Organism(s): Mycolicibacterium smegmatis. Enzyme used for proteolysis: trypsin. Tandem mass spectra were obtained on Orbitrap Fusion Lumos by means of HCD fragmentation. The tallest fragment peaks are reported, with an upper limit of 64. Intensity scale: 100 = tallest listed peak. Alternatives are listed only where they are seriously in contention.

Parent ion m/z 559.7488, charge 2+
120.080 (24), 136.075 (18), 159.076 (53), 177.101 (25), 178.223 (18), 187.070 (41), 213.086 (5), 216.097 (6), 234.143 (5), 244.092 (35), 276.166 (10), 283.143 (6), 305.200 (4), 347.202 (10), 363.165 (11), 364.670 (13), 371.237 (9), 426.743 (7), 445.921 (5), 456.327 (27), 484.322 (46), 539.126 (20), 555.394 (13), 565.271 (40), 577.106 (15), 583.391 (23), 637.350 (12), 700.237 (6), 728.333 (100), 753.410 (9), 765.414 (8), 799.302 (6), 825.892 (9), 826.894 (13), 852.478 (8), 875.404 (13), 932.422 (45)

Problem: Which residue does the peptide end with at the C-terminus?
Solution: Arginine, written R.

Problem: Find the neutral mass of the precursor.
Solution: From (m/z − 1.00728) × 2 we get 1117.483 Da.

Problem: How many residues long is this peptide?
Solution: 9 residues in total.

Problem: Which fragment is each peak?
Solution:
  120.080 immonium F
  136.075 immonium Y
  159.076 a2
  187.070 b2
  216.097 a3
  244.092 b3
  276.166 y2
  347.202 y3
  364.670 y5^2
  565.271 y4
  728.333 y5
  875.404 y6
  932.422 y7

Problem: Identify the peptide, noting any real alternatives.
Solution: DAGFYW(diox)ATR
Reliability: good
Lower-ranked matches: none in contention

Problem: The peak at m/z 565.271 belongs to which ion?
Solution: At m/z 565.271: y4, corresponding to the last 4 residues (WATR), charge 1+.

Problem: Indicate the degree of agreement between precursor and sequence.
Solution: Theoretical m/z 559.7487; mass error +0.2 ppm.